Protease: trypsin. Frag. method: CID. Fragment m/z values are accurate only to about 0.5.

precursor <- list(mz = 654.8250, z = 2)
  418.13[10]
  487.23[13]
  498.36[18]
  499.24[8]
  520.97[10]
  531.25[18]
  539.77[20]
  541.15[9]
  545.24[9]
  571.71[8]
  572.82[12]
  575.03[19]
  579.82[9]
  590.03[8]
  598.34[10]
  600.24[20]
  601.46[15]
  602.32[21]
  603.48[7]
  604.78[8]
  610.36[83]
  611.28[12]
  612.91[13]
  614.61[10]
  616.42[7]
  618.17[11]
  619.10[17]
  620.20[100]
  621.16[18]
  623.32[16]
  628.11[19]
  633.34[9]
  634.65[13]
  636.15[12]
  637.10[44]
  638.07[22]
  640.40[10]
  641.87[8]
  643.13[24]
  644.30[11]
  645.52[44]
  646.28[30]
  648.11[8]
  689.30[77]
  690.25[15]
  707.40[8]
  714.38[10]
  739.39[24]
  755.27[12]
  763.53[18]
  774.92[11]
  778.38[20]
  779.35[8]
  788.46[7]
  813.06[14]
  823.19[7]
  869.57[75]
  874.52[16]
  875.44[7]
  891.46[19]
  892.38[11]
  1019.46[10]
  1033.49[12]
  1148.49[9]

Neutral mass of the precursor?
Result 1307.635 Da; calc: (m/z − 1.00728) × 2.

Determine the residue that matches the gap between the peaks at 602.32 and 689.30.
Observed difference: 86.98. Matching residue: serine (S). Residue mass: 87.03.

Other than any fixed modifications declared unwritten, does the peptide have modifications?
None.

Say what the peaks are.
418.13 y4+; 531.25 y5+; 602.32 y6+; 689.30 y7+; 788.46 y8+; 1033.49 y11+; 620.20 b6+; 707.40 b7+; 778.38 b8+; 891.46 b9+; 1019.46 b10+; 1148.49 b11+; 645.52 parent-H2O++; 603.48 y6+ isotope; 621.16 b6+ isotope; 690.25 y7+ isotope; 779.35 b8+ isotope; 892.38 b9+ isotope

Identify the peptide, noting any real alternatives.
FQSSAVSALQEAA (prob. 99%)

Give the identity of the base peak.
The annotation at m/z 620.20 is b6+, which stands for the first 6 residues (FQSSAV), charge 1+.

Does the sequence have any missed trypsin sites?
Zero.

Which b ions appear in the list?
b6, b7, b8, b9, b10 and b11.

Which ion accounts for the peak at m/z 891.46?
m/z 891.46 is due to b9+, that is, the first 9 residues (FQSSAVSAL), charge 1+.